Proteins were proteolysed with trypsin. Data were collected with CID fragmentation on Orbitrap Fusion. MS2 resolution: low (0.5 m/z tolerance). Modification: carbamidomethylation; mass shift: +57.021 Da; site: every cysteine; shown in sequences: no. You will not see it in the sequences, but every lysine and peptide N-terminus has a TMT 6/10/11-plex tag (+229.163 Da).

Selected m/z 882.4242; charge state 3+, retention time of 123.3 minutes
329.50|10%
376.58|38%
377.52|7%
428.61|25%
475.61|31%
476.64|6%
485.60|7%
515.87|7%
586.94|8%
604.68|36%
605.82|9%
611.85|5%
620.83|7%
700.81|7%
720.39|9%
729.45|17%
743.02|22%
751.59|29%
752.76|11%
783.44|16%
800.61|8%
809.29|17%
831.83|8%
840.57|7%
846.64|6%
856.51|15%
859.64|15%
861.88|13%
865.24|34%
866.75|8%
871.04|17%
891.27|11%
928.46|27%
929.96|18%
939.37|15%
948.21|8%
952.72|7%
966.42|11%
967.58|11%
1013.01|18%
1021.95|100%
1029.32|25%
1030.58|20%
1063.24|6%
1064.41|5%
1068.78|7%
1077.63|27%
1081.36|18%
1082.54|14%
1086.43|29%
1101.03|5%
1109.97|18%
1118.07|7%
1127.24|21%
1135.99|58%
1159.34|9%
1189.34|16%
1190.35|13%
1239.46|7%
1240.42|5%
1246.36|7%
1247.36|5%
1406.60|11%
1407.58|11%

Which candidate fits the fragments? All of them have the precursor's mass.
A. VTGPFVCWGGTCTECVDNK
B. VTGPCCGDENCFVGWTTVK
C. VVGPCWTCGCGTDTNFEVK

Choose C, VVGPCWTCGCGTDTNFEVK.

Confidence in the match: secure, 99%
Peak assignments:
y2	475.61
y3	604.68
y4	751.59
y5	865.24
y6	966.42
y10++	700.81
y12++	809.29
y13++	859.64
y14++	952.72
y17++	1109.97
y18++	1159.34
b3	485.60
b6	928.46
b10	1406.60
b13++	840.57
b14++	891.27
b15++	948.21
b17++	1086.43
b18++	1135.99
y4++ or y1	376.58
y16++ or y7	1081.36
y2 iso1	476.64
y3 iso1	605.82
y4 iso1	752.76
b10 iso1	1407.58